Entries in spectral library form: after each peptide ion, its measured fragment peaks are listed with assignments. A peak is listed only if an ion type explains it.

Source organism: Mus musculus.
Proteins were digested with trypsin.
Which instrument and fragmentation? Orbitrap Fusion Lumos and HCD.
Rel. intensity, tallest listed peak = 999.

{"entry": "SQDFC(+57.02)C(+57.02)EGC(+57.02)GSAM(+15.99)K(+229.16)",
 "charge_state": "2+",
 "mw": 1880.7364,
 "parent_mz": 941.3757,
 "ions": {"120.081": [164, "imm. F"], "133.043": [274, "imm. C(cam)"], "216.098": [538, "b2"], "230.170": [363, "intact tag"], "314.098": [331, "b3-NH3"], "331.125": [999, "b3"], "376.276": [555, "y1"], "423.133": [119, "internal DFC(+57.02)"], "450.111": [147, "internal C(+57.02)C(+57.02)E"], "450.198": [118, "a4"], "459.313": [421, "y2-CH4SO"], "478.194": [110, "b4"], "523.311": [206, "y2"], "530.350": [417, "y3-CH4SO"], "594.349": [179, "y3"], "617.382": [251, "y4-CH4SO"], "674.404": [770, "y5-CH4SO"], "681.382": [137, "y4"], "738.402": [235, "y5"], "834.434": [389, "y6-CH4SO"], "891.456": [879, "y7-CH4SO"], "955.455": [266, "y7"], "956.457": [293, "y7+i"], "1020.499": [350, "y8-CH4SO"], "1021.500": [365, "y8-CH4SO+i"], "1084.499": [135, "y8"], "1180.529": [431, "y9-CH4SO"], "1181.532": [572, "y9-CH4SO+i"], "1340.560": [224, "y10-CH4SO"]}}
Probability: 99%

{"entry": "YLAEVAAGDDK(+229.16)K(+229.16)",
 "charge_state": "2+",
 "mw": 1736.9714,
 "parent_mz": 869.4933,
 "ions": {"136.076": [565, "imm. Y"], "185.128": [92, "internal LA"], "201.087": [212, "internal AE"], "230.170": [520, "intact tag"], "249.160": [747, "a2"], "277.155": [736, "b2"], "300.155": [178, "internal AEV"], "314.171": [153, "internal LAE"], "348.192": [403, "b3"], "376.276": [197, "y1"], "449.240": [89, "a4"], "477.235": [215, "b4"], "546.327": [100, "y6^2"], "581.846": [189, "y7^2"], "631.380": [208, "y8^2"], "695.901": [115, "y9^2"], "731.419": [338, "y10^2"], "733.534": [665, "y2"], "787.962": [160, "y11^2"], "848.560": [345, "y3"], "963.587": [140, "y4"], "1020.608": [628, "y5"], "1091.646": [698, "y6"], "1162.682": [999, "y7"], "1261.751": [387, "y8"], "1390.794": [148, "y9"], "1461.831": [243, "y10"]}}
Probability: 99%

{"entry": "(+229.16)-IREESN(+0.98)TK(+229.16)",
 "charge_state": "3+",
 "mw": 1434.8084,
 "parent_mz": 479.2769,
 "ions": {"230.170": [294, "intact tag"], "250.182": [63, "b2^2"], "343.254": [58, "b1"], "376.276": [561, "y1"], "379.224": [123, "b4^2"], "422.740": [76, "b5^2"], "477.324": [999, "y2"], "482.329": [136, "b2-NH3"], "592.351": [137, "y3"], "611.371": [210, "b3-NH3"], "679.383": [102, "y4"], "740.415": [125, "b4-NH3"], "827.446": [47, "b5-NH3"], "959.498": [110, "b6"]}}
Probability: 99%